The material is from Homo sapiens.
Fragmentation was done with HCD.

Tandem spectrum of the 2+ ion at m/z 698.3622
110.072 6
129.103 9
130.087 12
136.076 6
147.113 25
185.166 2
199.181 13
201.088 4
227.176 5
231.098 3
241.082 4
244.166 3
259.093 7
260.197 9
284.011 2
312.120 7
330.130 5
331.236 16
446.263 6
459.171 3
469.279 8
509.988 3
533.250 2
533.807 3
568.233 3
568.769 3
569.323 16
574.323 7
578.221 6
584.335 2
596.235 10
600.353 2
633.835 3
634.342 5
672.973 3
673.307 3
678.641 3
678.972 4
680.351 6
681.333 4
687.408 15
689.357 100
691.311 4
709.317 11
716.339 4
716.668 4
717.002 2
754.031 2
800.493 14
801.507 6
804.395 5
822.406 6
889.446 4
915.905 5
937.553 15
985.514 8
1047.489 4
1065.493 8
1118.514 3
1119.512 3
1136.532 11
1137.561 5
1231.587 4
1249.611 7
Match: EEAEHLLQDAIK
Confidence: 99%
Precursor error: +4.1 ppm; Share of listed intensity explained: 83%; Bond coverage: 11 of 11; Protein match: Pre-mRNA-processing factor 39 (PRPF39, Q86UA1); Taxon: Homo sapiens; Residues the ladder does not order: none
What each peak is: H immonium 110.07, y_1-H2O+ 129.10, y_1-NH3+ 130.09, y_1+ 147.11, LL-CO internal 199.18, EA internal 201.09, LL internal 227.18, a_2+ 231.10, b_2-H2O+ 241.08, b_2+ 259.09, y_2+ 260.20, b_3-H2O+ 312.12, b_3+ 330.13, y_3+ 331.24, y_4+ 446.26, b_4+ 459.17, y_8++ 469.28, b_9++ 533.25, y_9++ 533.81, b_10++ 568.77, y_10++ 569.32, y_5+ 574.32, b_5-H2O+ 578.22, b_5+ 596.24, y_11++ 633.84, y_11++ 13C 634.34, y_6+ 687.41, parent-H2O++ 689.36, b_6-H2O+ 691.31, b_6+ 709.32, y_7+ 800.49, b_7-H2O+ 804.40, b_7+ 822.41, y_8+ 937.55, b_9-H2O+ 1047.49, b_9+ 1065.49, b_10-H2O+ 1118.51, b_10-NH3+ 1119.51, b_10+ 1136.53, b_11-H2O+ 1231.59, b_11+ 1249.61